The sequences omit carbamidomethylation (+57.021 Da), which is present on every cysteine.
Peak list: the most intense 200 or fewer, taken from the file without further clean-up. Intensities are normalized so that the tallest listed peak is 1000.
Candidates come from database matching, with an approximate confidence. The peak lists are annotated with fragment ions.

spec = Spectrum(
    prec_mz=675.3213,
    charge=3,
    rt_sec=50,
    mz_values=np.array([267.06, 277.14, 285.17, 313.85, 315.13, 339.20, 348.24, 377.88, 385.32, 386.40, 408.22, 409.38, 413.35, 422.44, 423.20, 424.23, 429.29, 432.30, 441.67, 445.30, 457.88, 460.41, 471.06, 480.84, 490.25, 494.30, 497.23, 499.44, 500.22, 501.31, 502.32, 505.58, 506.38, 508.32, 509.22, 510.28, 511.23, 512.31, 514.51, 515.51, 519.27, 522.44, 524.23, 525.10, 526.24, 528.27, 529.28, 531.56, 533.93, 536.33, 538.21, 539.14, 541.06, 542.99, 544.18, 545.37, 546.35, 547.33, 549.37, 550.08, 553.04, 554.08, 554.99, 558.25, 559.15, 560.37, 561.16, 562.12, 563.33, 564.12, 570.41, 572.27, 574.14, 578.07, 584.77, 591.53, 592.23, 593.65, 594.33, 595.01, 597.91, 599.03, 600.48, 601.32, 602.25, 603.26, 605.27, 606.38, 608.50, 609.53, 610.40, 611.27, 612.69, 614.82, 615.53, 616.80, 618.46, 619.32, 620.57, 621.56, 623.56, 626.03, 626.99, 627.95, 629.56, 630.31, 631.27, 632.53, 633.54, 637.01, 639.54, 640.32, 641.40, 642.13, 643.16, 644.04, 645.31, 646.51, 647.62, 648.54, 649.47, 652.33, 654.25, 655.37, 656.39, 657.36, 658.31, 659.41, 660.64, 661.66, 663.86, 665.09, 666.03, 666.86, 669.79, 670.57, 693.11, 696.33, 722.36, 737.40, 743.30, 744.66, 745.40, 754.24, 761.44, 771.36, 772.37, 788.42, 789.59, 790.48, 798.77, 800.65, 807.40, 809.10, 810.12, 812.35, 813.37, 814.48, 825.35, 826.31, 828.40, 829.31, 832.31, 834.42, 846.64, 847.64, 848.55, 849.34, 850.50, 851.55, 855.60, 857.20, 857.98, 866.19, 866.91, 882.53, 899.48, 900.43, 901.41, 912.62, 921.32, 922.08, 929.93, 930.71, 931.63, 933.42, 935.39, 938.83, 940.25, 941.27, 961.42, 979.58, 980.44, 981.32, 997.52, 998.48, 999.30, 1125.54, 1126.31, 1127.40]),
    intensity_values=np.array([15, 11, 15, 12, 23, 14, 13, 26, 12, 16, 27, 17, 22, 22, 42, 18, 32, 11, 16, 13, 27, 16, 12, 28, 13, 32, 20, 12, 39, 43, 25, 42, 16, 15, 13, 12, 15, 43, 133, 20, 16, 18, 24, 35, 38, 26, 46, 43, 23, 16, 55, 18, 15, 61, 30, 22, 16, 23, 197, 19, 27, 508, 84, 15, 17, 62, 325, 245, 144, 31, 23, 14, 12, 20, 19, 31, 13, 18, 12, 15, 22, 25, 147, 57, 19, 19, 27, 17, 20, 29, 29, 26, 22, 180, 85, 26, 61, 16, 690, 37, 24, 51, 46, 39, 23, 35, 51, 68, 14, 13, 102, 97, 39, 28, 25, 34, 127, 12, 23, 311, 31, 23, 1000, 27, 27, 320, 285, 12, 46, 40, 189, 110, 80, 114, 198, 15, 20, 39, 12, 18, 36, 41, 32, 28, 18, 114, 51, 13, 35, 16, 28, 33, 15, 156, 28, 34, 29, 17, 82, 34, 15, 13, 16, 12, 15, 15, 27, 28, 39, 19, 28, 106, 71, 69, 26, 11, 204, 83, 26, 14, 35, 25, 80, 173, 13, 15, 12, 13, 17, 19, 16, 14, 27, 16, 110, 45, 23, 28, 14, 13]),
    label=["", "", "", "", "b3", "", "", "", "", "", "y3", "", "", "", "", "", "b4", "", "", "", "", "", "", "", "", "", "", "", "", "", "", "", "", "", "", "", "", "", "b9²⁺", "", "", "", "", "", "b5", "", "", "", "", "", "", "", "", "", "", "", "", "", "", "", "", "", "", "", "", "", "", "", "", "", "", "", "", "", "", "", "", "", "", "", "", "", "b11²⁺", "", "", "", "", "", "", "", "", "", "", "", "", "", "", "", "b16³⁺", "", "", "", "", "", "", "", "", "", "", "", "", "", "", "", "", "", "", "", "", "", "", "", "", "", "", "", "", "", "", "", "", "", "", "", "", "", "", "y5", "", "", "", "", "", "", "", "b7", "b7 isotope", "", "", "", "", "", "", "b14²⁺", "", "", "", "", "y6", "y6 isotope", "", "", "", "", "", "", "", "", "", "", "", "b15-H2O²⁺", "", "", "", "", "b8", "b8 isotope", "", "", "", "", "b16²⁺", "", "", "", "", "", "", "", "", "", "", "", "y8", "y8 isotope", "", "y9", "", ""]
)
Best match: ASRNPNMKKGDECKNKM(ox)
Certainty: 99%
Mods: oxidation on M17
Elemental formula: C79H138N28O28S3
Calculated monoisotopic mass: 2022.9397 Da
Precursor mass error: +1.1 ppm
Share of listed intensity explained: 20%
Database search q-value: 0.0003
Taxon: Homo sapiens
Specificity: one end was not made by the enzyme
Stretches of unproven order: A1-R3, N6-M7, G10-D11, C13-K14, N15-K16

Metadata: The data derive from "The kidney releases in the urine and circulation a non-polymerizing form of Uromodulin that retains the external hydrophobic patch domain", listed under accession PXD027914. organism=Homo sapiens. Recorded for this sample: method: Orbitrap Fusion Lumos, chymotrypsin digest, CID. The peptides result from digestion with chymotrypsin. Peptides were fragmented with CID. Fragment tolerance: 0.5 m/z.